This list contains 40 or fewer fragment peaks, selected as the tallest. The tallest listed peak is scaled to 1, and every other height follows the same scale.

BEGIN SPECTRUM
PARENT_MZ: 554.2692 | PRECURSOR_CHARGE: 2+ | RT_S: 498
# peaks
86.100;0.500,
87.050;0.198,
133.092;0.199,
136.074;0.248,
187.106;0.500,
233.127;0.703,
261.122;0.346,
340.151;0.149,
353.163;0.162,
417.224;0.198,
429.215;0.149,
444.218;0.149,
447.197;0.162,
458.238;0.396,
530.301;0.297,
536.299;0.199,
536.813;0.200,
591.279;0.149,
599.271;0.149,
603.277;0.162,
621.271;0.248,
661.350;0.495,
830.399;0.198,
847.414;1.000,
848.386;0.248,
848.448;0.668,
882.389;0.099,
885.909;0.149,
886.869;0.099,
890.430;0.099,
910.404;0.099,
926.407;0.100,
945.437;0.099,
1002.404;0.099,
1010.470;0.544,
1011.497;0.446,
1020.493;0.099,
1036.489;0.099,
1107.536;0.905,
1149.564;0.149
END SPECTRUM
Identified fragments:
y6	847.414
precursor	1107.536
a2	233.127
y7	1010.470
y5	661.350
b2	261.122
y4	530.301
immonium Y	136.074
y3	417.224
y6-NH3	830.399
b3	447.197
Best candidate: PYWMLQNR
P(correct): 99%
Next best: none found
Precursor error: -8.4 ppm | Matched intensity: 46% | Neutral mass: 1106.524 Da | Order not shown by the fragments: Q6-R8

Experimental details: Proteins were cut into peptides with trypsin.